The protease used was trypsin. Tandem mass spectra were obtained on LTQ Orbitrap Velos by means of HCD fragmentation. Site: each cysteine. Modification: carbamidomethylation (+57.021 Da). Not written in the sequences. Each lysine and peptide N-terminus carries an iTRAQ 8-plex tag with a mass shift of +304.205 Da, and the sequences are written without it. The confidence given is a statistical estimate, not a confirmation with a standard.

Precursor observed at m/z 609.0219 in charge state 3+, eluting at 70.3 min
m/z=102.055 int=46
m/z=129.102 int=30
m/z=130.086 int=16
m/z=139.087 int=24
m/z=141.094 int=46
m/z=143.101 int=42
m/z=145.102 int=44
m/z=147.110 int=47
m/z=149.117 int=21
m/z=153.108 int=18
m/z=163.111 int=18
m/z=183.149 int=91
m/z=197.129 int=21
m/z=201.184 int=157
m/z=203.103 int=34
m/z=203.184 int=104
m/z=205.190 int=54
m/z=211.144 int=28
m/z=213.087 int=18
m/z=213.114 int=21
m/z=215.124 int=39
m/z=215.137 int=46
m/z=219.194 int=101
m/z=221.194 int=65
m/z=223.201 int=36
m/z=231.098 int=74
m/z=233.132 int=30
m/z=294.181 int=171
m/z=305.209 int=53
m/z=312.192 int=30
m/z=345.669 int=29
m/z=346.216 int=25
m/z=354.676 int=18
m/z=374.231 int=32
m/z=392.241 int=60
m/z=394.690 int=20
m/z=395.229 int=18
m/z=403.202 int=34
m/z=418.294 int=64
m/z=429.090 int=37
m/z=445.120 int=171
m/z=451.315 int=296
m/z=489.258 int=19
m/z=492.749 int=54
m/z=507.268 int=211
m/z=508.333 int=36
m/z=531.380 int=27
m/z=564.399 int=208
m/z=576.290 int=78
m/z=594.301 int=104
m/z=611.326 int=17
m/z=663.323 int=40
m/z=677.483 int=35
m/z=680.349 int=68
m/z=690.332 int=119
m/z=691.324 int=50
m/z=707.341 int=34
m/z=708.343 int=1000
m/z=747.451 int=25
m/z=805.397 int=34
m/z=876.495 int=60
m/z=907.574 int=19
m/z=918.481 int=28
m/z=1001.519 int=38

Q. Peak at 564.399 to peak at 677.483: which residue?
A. The separation is 113.084, consistent with leucine or isoleucine (L/I) at residue mass 113.084.

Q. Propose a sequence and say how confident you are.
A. SDSNPLTEILK (0.99)

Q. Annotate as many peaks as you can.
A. y1+ = 451.315, y2+ = 564.399, y3+ = 677.483, y5+ = 907.574, b1+ = 392.241, b2+ = 507.268, b3+ = 594.301, b4+ = 708.343, b5+ = 805.397, b6+ = 918.481, b2-H2O+ = 489.258, b3-H2O+ = 576.290, b4-H2O+ = 690.332, b4-NH3+ = 691.324, b7-H2O+ = 1001.519, a4+ = 680.349, internal PL-CO = 183.149, internal LT-H2O = 197.129, internal TE-CO = 203.103, internal PL = 211.144, internal TE-H2O = 213.087, internal LT = 215.137, internal TE = 231.098, internal PLT-H2O = 294.181, internal PLT = 312.192, imm. E = 102.055, cleaved tag = 305.209